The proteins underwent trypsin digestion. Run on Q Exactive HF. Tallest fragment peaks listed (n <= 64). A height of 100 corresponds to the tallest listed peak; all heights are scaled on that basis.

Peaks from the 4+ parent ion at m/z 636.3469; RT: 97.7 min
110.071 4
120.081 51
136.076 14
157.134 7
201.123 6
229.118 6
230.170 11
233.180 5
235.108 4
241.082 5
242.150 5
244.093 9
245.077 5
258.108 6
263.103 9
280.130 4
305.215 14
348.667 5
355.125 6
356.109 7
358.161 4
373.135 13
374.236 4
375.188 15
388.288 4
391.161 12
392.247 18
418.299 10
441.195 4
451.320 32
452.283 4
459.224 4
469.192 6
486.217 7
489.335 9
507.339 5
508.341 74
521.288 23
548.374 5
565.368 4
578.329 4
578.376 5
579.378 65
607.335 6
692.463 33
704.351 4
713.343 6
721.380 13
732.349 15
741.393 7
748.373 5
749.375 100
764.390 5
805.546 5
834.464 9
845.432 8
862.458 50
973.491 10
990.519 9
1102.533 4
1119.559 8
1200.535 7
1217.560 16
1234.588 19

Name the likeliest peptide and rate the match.
[TMTpro]-SENNLQEDLFDQILAGK[TMTpro]
Probability: 99%

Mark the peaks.
120.081 F immonium, 201.123 int. DL-CO, 229.118 int. DL, 235.108 int. FD-CO, 242.150 int. LQ, 244.093 int. EN, 245.077 int. ED, 258.108 int. QE, 263.103 int. FD, 305.215 cleaved tag, 355.125 int. QED-H2O, 358.161 int. EDL, 373.135 int. QED, 391.161 int. FDQ, 392.247 b1, 451.320 y1, 486.217 int. LQED, 508.341 y2, 521.288 b2, 579.378 y3, 607.335 a3, 692.463 y4, 721.380 a4, 732.349 b4-NH3, 749.375 b4, 805.546 y5, 834.464 a5, 845.432 b5-NH3, 862.458 b5, 973.491 b6-NH3, 990.519 b6, 1102.533 b7-NH3, 1119.559 b7, 1217.560 b8-NH3, 1234.588 b8

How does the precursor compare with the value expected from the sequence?
By calculation the m/z is 636.3466, which means an error of +0.5 ppm.

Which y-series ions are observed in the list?
y1, y2, y3, y4 and y5.